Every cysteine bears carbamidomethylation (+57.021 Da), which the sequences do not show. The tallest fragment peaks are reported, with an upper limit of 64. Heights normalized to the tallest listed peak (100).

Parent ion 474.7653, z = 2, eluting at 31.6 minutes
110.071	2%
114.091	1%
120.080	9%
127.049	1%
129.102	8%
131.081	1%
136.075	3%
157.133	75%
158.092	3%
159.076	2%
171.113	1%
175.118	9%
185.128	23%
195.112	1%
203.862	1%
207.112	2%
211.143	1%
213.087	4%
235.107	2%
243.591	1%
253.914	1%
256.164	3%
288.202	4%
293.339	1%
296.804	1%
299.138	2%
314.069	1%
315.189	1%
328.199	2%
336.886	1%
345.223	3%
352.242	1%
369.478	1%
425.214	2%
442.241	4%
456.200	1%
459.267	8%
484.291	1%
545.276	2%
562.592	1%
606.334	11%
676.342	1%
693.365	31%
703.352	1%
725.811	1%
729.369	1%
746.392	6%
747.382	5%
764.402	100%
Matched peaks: 175.118 [y1 +R], 288.202 [y2 +I], 345.223 [y3 +G], 459.267 [y4 +N], 606.334 [y5 +F], 693.365 [y6 +S], 764.402 [y7 +A], 185.128 [b2 +AI], 256.164 [b3 +A], 158.092 [y1-NH3], 328.199 [y3-NH3], 442.241 [y4-NH3], 676.342 [y6-NH3], 746.392 [y7-H2O], 747.382 [y7-NH3], 157.133 [a2], 131.081 [int(AS-CO)], 159.076 [int(AS)], 171.113 [int(GI)], 207.112 [int(SF-CO)], 235.107 [int(SF)], 120.080 [Imm-F]
Possible identities:
- AIASFNGIR: 0.99
Elemental formula: C42H69N13O12
Matched intensity: 87%
Cleavages seen: 7 of 8
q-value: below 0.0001
Source protein: UDP-N-acetylmuramate--L-alanine ligase (murC, A5FIY4)
Precursor neutral mass: 947.516 Da

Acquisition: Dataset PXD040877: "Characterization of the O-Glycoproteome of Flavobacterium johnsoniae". Organism: Flavobacterium johnsoniae UW101. Experimental condition: strain: UW101; extract: SDS-PAGE gel bands, trypsin digest. Proteins were digested with trypsin. Spectra were acquired on Orbitrap Fusion Lumos.